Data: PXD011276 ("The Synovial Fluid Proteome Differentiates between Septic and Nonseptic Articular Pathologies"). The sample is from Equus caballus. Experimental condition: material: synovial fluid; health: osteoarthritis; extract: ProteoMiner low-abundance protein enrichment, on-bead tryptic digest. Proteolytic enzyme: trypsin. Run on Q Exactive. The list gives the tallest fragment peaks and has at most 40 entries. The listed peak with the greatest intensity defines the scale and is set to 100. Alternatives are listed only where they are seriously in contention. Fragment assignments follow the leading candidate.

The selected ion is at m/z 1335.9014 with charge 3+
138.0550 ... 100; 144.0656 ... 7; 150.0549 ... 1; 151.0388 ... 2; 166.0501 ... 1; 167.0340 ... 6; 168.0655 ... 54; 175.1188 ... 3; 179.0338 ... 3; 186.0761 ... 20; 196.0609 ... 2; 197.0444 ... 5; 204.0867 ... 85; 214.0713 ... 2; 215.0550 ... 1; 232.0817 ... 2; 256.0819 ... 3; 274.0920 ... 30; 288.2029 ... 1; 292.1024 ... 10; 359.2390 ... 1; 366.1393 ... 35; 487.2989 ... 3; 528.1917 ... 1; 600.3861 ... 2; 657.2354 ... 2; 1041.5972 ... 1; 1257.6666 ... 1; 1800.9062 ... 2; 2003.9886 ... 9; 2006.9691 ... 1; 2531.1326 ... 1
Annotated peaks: 175.1188 is y1 +R | 288.2029 is y2 +I | 359.2390 is y3 +A | 487.2989 is y4 +Q | 600.3861 is y5 +I | 1041.5972 is y9 | 1257.6666 is y11 +SE | 138.0550 is HexNAc fragment | 144.0656 is HexNAc fragment | 168.0655 is HexNAc-2H2O | 186.0761 is HexNAc-H2O | 204.0867 is HexNAc | 274.0920 is NeuAc-H2O | 292.1024 is NeuAc | 366.1393 is HexHexNAc | 528.1917 is Hex2HexNAc | 657.2354 is HexHexNAcNeuAc | 1800.9062 is Y0 | 2003.9886 is Y1
Putative IDs:
1) AEN[Glycan:HexNAc4Hex5NeuAc2]QTSEAEQLIQAIR 90%
Modified residues: an N-glycan of composition HexNAc4Hex5NeuAc2 on N3
Chemical formula: C158H261N29O90
Error: +2.1 ppm
Intensity explained: 92%
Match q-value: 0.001
Observed mass: 4004.682 Da
Order not shown by the fragments: A1-T5, S6-E7, A8-L11